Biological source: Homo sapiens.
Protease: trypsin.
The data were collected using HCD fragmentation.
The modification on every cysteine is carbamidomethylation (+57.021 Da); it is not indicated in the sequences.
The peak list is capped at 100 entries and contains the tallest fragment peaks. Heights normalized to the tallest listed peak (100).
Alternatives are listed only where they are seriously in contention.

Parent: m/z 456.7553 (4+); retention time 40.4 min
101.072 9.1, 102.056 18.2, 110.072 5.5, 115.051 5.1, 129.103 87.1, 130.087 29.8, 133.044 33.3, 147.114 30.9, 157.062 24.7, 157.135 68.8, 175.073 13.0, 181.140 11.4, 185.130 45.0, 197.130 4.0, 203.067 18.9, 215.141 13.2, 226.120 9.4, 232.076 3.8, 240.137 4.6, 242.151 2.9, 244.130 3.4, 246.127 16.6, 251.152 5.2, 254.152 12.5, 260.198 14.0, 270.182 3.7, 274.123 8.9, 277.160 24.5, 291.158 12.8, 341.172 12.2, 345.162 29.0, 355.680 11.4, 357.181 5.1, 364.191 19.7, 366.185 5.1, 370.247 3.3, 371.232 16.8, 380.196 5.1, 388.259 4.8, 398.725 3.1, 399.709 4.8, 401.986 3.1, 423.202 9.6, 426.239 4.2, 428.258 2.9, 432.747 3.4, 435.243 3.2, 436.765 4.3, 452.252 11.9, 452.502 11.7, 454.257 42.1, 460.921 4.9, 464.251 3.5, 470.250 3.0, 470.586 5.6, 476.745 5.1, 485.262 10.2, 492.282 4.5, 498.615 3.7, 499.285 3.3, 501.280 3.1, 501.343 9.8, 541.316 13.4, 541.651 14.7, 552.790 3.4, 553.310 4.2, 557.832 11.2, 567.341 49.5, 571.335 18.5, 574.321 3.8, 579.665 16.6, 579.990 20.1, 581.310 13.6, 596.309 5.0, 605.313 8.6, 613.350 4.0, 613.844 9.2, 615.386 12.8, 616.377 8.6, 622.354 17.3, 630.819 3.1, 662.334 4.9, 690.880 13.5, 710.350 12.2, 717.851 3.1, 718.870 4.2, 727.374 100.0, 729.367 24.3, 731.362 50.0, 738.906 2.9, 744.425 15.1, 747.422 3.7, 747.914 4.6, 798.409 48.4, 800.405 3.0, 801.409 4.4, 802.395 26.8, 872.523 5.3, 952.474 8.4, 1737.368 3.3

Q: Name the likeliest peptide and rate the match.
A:
#1 SDKLHELEKENLQLK (confidence 0.99)

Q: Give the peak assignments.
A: imm(Q) 101.072, imm(E) 102.056, imm(H) 110.072, y1-18 129.103, y1-17 130.087, y1 147.114, a2 175.073, b2 203.067, y2 260.198, b5^2 291.158, b6^2 355.680, internal ENL 357.181, y3-18 370.247, y3-17 371.232, internal LHE 380.196, y3 388.259, b4-18 426.239, y7-17^2 428.258, y7^2 436.765, precursor-18^4 452.252, precursor-17^4 452.502, y11^3 460.921, b8^2 476.745, y8-18^2 492.282, y12^3 498.615, y8^2 501.280, y4 501.343, y13^3 541.316, y13^3+i 541.651, a5 553.310, y9^2 557.832, y14^3 579.665, b5 581.310, b10-18^2 596.309, b10^2 605.313, y10-18^2 613.350, y10-17^2 613.844, y5 615.386, y10^2 622.354, b11^2 662.334, y11^2 690.880, b6 710.350, b12^2 718.870, y12-17^2 738.906, y6 744.425, y12^2 747.422, y7 872.523, b8 952.474

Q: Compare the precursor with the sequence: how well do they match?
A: The calculated m/z is 456.7520, so the error is +7.2 ppm.

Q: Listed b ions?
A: b2, b5, b6, b8, b10, b11 and b12.

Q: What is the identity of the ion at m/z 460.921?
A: The peak at m/z 460.921 comes from y11^3, that is, the last 11 residues (HELEKENLQLK), charge 3+.

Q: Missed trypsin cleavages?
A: 2, located after K3 and K9.